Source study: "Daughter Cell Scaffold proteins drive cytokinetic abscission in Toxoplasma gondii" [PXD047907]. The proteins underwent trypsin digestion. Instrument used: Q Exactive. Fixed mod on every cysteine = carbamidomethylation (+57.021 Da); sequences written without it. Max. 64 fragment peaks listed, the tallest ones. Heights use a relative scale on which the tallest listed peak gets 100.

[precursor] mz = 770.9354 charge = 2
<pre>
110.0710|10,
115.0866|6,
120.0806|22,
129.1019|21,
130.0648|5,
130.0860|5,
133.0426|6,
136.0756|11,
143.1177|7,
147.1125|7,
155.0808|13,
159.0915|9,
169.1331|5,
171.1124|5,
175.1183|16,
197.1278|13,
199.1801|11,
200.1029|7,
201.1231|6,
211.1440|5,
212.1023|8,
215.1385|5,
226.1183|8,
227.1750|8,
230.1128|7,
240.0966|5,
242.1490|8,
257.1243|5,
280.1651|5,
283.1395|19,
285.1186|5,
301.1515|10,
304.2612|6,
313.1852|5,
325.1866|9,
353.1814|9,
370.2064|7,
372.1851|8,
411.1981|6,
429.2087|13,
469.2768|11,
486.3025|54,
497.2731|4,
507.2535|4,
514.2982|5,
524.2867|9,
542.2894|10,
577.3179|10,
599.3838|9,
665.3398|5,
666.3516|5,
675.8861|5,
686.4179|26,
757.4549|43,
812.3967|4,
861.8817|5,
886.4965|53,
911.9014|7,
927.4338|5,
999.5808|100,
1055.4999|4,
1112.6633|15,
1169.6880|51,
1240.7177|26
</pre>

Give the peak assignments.
175.1183 y1
486.3025 y4
599.3838 y5
686.4179 y6
757.4549 y7
886.4965 y8
999.5808 y9
1112.6633 y10
1169.6880 y11
1240.7177 y12
301.1515 b3
372.1851 b4
429.2087 b5
542.2894 b6
469.2768 y4-NH3
675.8861 y13-H2O(2+)
155.0808 b2-H2O
283.1395 b3-H2O
411.1981 b5-H2O
524.2867 b6-H2O
514.2982 a6
143.1177 internal GI-CO
171.1124 internal GI
197.1278 internal IT-H2O
199.1801 internal IL-CO
200.1029 internal QA
201.1231 internal SI
211.1440 internal IP
212.1023 internal TQ-H2O
215.1385 internal IT
227.1750 internal IL
230.1128 internal TQ
242.1490 internal AGI
257.1243 internal QAG
370.2064 internal QAGI

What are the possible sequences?
ATQAGILEASIPITR
Match probability: 99%
Lower-ranked matches: -

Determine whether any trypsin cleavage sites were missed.
Zero missed sites.